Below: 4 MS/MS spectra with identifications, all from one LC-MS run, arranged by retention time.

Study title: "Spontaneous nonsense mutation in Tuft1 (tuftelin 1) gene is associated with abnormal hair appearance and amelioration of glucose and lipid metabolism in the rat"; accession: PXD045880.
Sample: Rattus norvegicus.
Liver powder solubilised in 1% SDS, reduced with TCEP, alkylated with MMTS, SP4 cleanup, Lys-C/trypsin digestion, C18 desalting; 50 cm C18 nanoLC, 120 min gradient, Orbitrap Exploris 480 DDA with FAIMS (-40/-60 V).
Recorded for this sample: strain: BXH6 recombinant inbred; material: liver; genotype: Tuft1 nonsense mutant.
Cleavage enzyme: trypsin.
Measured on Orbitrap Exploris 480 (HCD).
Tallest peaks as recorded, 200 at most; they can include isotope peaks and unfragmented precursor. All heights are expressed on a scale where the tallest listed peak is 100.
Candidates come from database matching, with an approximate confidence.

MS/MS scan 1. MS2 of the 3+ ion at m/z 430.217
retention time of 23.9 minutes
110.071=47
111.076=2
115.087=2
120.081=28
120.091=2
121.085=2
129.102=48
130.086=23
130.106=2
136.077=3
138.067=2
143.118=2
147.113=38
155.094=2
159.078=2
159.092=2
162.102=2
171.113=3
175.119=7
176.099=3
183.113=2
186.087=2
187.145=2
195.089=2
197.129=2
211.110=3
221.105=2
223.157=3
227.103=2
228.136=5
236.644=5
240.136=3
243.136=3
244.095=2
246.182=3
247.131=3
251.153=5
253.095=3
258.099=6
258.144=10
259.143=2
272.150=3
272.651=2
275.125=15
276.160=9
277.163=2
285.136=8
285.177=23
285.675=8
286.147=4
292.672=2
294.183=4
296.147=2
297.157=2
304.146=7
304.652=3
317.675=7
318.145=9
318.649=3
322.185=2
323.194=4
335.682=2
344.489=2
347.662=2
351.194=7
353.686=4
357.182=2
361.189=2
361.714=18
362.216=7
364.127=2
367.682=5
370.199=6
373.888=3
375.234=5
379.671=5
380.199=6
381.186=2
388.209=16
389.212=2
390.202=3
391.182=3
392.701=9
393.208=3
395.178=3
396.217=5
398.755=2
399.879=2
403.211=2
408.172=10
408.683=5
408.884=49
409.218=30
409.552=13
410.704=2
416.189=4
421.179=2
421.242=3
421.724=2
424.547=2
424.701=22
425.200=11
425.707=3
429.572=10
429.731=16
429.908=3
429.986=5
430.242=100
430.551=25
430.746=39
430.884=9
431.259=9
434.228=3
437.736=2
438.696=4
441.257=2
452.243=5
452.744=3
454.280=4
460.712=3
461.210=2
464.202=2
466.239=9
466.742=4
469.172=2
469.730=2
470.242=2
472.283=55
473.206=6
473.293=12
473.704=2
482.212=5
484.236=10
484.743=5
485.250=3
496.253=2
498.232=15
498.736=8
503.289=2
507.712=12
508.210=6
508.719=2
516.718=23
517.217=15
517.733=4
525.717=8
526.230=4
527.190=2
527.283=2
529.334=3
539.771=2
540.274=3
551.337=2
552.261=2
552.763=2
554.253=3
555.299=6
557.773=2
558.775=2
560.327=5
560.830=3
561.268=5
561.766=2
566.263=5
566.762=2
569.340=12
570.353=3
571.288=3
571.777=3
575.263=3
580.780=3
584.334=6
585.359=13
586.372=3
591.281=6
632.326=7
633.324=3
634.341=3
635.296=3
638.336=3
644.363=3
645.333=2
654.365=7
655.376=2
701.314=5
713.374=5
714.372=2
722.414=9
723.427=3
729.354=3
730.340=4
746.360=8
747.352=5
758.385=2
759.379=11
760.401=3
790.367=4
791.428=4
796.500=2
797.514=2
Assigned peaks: 147.113 = y1 +K; 294.183 = y2 +F; 441.257 = y3 +F; 555.299 = y4 +N; 654.365 = y5 +V; 791.428 = y6 +H; 396.217 = y6(2+); 469.730 = y7(2+) +M(+15.99); 351.194 = b3 +RGH; 176.099 = b3(2+); 498.232 = b4 +M(+15.99); 635.296 = b5 +H; 318.145 = b5(2+); 367.682 = b6(2+) +V; 424.701 = b7(2+) +N; 571.777 = b9(2+) +FF; 129.102 = y1-H2O; 130.086 = y1-NH3; 437.736 = y7-CH4SO(2+); 434.228 = b4-CH4SO; 571.288 = b5-CH4SO; 416.189 = b7-NH3(2+); 323.194 = a3; 424.547 = prec-NH3(3+); 361.189 = int(VNF); 110.071 = imm. H; 120.081 = imm. F; 111.076 = imm. H 13C; 121.085 = imm. F 13C; 130.106 = y1-H2O 13C; 318.649 = b5(2+) 13C; 425.200 = b7(2+) 13C
Peptide: RGHM(+15.99)HVNFFK
Estimated confidence: almost certain
Modified residues: oxidation on M4
Chemical formula: C58H85N19O13S
Taxon: Rattus norvegicus

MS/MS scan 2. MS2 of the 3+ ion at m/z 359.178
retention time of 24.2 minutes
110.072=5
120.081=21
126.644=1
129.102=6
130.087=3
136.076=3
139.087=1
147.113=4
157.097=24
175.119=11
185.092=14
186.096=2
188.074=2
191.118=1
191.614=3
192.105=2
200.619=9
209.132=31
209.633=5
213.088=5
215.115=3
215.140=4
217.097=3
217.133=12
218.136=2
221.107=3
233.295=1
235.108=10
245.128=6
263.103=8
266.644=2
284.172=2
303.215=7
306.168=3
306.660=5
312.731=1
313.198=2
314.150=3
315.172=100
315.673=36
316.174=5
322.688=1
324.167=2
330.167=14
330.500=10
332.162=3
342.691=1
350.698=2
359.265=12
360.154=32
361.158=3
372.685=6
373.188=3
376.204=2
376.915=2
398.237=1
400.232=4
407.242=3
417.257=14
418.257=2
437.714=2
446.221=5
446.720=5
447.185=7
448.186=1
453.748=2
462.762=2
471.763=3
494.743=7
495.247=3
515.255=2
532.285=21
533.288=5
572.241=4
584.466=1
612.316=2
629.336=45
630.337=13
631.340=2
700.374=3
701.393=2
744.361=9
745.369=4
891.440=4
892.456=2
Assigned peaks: 175.119 = y1 +R; 303.215 = y2 +K; 417.257 = y3 +N; 209.132 = y3(2+); 532.285 = y4 +D; 266.644 = y4(2+); 629.336 = y5 +P; 315.172 = y5(2+); 744.361 = y6 +D; 372.685 = y6(2+); 891.440 = y7 +F; 446.221 = y7(2+); 494.743 = y8(2+) +P; 330.167 = y8(3+); 185.092 = b2 +SP; 332.162 = b3 +F; 447.185 = b4 +D; 400.232 = y3-NH3; 200.619 = y3-NH3(2+); 515.255 = y4-NH3; 612.316 = y5-NH3; 306.168 = y5-H2O(2+); 306.660 = y5-NH3(2+); 437.714 = y7-NH3(2+); 314.150 = b3-H2O; 157.097 = a2; 213.088 = int(DP); 217.133 = int(PF-CO); 235.108 = int(FD-CO); 245.128 = int(PF); 263.103 = int(FD); 360.154 = int(PFD); 120.081 = imm. F; 186.096 = b2 13C; 209.633 = y3(2+) 13C; 218.136 = int(PF-CO) 13C; 315.673 = y5(2+) 13C; 316.174 = y5(2+) 13C2; 330.500 = y8(3+) 13C; 361.158 = int(PFD) 13C; 373.188 = y6(2+) 13C; 418.257 = y3 13C; 446.720 = y7(2+) 13C; 448.186 = b4 13C; 495.247 = y8(2+) 13C; 533.288 = y4 13C; 630.337 = y5 13C; 631.340 = y5 13C2; 745.369 = y6 13C
Peptide: SPFDPDNKR
Estimated confidence: almost certain
Modified residues: none
Chemical formula: C46H70N14O16
Taxon: Rattus norvegicus

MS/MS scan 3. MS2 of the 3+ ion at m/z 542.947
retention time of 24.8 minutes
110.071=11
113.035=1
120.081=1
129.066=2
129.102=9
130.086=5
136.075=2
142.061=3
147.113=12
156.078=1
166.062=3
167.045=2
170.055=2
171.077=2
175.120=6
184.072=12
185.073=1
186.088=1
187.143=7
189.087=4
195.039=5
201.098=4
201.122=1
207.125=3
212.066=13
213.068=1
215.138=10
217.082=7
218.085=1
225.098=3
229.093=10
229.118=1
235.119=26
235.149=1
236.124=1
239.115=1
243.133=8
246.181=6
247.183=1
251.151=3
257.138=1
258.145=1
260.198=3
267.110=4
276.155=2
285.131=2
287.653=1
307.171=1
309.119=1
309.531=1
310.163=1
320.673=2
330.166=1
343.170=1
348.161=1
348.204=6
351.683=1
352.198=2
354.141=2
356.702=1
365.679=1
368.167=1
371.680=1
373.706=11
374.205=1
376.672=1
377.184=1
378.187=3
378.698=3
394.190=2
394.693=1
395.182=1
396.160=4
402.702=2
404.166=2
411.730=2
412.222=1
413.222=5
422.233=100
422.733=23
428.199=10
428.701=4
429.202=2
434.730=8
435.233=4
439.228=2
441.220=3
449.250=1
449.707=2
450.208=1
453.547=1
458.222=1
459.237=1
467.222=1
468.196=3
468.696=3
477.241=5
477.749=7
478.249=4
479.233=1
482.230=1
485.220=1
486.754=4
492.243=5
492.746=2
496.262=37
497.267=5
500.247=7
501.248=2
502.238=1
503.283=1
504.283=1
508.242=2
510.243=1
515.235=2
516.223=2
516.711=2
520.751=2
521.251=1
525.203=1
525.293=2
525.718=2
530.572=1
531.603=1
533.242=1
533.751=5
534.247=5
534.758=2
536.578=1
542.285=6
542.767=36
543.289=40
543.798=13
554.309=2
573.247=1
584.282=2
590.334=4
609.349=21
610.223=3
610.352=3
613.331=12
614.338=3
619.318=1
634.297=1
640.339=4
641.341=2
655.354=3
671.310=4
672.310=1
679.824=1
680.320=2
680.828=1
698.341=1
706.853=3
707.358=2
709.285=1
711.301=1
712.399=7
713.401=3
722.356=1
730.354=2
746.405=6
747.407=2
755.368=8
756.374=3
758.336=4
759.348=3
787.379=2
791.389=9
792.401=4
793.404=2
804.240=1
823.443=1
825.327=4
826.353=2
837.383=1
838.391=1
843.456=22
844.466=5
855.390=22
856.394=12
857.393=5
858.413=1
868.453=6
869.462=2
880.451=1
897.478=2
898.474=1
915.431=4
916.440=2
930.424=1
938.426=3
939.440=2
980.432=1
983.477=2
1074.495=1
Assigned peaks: 147.113 = y1 +K; 276.155 = y2 +E; 500.247 = y4 +SH; 613.331 = y5 +I; 307.171 = y5(2+); 712.399 = y6 +V; 356.702 = y6(2+); 897.478 = y8 +GQ; 706.853 = y12(2+); 215.138 = b2 +TI; 352.198 = b3 +H; 439.228 = b4 +S; 730.354 = b6 +YQ; 365.679 = b6(2+); 787.379 = b7 +G; 394.190 = b7(2+); 915.431 = b8 +Q; 458.222 = b8(2+); 129.102 = y1-H2O; 130.086 = y1-NH3; 258.145 = y2-H2O; 482.230 = y4-H2O; 411.730 = y7-H2O(2+); 412.222 = y7-NH3(2+); 880.451 = y8-NH3; 698.341 = y12-NH3(2+); 584.282 = b5-H2O; 449.707 = b8-NH3(2+); 187.143 = a2; 110.071 = imm. H; 136.075 = imm. Y; 394.693 = b7(2+) 13C; 450.208 = b8-NH3(2+) 13C; 501.248 = y4 13C; 614.338 = y5 13C; 707.358 = y12(2+) 13C; 713.401 = y6 13C; 898.474 = y8 13C; 916.440 = b8 13C
Peptide: TIHSYQGQVISHEK
Estimated confidence: almost certain
Modified residues: none
Chemical formula: C71H111N21O23
Taxon: Rattus norvegicus

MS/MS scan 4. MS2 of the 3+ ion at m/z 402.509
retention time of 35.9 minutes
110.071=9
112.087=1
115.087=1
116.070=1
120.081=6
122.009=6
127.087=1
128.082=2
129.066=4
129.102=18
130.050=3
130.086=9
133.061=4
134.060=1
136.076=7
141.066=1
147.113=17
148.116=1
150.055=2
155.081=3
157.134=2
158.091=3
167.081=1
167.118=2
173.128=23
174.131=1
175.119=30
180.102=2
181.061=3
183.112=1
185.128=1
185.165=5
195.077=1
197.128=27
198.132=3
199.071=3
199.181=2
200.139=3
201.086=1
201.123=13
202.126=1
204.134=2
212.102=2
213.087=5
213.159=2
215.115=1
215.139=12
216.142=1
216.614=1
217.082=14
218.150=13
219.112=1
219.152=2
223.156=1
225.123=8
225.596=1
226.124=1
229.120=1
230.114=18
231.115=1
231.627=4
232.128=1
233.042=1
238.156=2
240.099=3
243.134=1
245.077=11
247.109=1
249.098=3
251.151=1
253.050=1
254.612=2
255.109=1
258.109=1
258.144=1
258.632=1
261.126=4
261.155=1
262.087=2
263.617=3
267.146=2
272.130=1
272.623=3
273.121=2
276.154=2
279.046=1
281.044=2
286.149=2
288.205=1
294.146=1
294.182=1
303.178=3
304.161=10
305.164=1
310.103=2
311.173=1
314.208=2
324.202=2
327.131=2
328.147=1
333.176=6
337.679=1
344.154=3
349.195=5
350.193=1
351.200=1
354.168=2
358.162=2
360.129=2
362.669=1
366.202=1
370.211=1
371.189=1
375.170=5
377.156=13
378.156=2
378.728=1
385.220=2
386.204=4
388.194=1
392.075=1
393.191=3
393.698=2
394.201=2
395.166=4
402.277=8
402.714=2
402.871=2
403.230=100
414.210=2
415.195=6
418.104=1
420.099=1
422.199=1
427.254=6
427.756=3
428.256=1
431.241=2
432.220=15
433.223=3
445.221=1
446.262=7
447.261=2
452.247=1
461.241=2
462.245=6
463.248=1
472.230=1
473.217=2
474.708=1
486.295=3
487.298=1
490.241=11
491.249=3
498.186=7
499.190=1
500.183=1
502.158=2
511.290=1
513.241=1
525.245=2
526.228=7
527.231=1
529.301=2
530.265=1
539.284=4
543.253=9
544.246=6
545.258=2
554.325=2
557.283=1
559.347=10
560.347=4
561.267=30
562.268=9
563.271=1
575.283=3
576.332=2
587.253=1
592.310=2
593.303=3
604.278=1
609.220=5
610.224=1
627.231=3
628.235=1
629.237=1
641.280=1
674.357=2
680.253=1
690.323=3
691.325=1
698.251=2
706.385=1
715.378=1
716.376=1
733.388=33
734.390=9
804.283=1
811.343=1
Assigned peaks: 147.113 = y1 +K; 218.150 = y2 +A; 349.195 = y3 +M; 498.186 = y4 +C(+45.99); 627.231 = y5 +E; 811.343 = y7 +IA; 474.708 = y8(2+) +H; 258.109 = b2 +EQ; 395.166 = b3 +H; 129.102 = y1-H2O; 130.086 = y1-NH3; 200.139 = y2-H2O; 201.123 = y2-NH3; 609.220 = y5-H2O; 680.253 = y6-H2O; 240.099 = b2-H2O; 377.156 = b3-H2O; 490.241 = b4-H2O; 690.323 = b6-H2O; 230.114 = a2; 110.071 = imm. H; 148.116 = y1 13C; 202.126 = y2-NH3 13C; 219.152 = y2 13C; 231.115 = a2 13C; 378.156 = b3-H2O 13C; 491.249 = b4-H2O 13C; 499.190 = y4 13C; 610.224 = y5-H2O 13C; 628.235 = y5 13C; 629.237 = y5 13C2; 691.325 = b6-H2O 13C
Peptide: EQHIAEC(+45.99)MAK
Estimated confidence: almost certain
Modified residues: methylthio (MMTS) blocking on C7
Chemical formula: C48H80N14O16S3
Taxon: Rattus norvegicus